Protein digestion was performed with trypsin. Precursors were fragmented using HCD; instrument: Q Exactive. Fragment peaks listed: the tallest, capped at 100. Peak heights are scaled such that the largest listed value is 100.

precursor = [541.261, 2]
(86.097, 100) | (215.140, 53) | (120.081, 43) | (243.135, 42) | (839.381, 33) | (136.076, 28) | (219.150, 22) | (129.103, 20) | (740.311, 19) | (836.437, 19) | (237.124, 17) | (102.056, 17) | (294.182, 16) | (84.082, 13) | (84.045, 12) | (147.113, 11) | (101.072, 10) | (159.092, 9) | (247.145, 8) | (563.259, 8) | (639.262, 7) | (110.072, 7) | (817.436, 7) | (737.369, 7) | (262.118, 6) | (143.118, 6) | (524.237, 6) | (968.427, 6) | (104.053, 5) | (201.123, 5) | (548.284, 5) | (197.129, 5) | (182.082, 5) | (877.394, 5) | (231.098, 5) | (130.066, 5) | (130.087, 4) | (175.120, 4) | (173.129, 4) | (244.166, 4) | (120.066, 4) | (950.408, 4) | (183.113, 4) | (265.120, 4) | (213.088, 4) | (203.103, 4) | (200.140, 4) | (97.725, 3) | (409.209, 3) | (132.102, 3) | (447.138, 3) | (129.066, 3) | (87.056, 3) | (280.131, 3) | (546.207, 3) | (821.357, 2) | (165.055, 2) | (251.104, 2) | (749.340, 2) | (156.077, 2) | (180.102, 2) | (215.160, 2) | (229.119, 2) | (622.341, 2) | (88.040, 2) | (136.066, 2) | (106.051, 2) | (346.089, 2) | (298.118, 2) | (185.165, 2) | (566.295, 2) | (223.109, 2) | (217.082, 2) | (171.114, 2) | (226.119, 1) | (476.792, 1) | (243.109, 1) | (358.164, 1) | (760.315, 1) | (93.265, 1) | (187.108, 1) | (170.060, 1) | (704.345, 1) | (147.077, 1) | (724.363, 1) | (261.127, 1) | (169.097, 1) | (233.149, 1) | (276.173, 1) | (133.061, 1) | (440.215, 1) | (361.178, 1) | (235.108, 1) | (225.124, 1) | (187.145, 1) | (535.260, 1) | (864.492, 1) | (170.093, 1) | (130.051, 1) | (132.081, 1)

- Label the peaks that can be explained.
    147.11 y1 +K
  294.18 y2 +F
  409.21 y3 +D
  524.24 y4 +D
  639.26 y5 +D
  740.31 y6 +T
  839.38 y7 +V
  968.43 y8 +E
  243.14 b2 +LE
  129.10 y1-H2O
  130.09 y1-NH3
  276.17 y2-H2O
  950.41 y8-H2O
  225.12 b2-H2O
  215.14 a2
  173.13 VT-CO internal
  183.11 VT-H2O internal
  201.12 VT internal
  217.08 TD internal
  229.12 EV internal
  346.09 DDD internal
  447.14 TDDD internal
  84.05 imm(E-H2O)
  84.08 imm(K-NH3)
  86.10 imm(L/I)
  88.04 imm(D)
  102.06 imm(E)
  120.08 imm(F)

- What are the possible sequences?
  LEVTDDDFK (prob. 99%)